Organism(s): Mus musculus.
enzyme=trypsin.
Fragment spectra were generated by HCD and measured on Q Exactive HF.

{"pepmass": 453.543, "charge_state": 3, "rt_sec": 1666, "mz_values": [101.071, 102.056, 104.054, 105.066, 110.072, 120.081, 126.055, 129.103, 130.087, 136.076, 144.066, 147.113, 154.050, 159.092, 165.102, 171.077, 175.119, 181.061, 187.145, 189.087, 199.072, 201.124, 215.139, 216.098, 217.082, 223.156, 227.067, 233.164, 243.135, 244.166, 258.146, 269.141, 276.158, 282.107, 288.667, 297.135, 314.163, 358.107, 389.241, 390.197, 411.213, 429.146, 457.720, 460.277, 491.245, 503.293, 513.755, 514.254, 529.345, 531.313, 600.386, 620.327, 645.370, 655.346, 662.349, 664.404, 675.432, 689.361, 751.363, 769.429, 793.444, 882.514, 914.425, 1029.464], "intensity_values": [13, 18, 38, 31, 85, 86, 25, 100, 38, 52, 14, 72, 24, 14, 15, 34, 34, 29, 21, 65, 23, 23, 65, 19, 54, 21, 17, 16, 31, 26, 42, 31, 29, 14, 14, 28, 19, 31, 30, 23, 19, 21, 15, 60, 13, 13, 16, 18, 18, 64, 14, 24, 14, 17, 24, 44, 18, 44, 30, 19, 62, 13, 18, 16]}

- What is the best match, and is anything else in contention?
  SELDYMSKEEK
Reliability: very strong

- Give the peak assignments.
  y1 (147.113), y2 (276.158), y5 (620.327), y6 (751.363), y7 (914.425), y7++ (457.720), y8 (1029.464), b2 (217.082), y1-H2O (129.103), y1-NH3 (130.087), y2-H2O (258.146), b2-H2O (199.072), a2 (189.087), immonium E (102.056), immonium M (104.054), immonium Y (136.076)

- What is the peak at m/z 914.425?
  The ion y7 gives the peak at m/z 914.425; it corresponds to the last 7 residues (YMSKEEK), charge 1+.

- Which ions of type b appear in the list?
  b2.

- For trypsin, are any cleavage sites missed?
  Uncut after K8; total 1.

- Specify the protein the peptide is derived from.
  Titin (Ttn, A2ASS6), residues 34009 to 34019.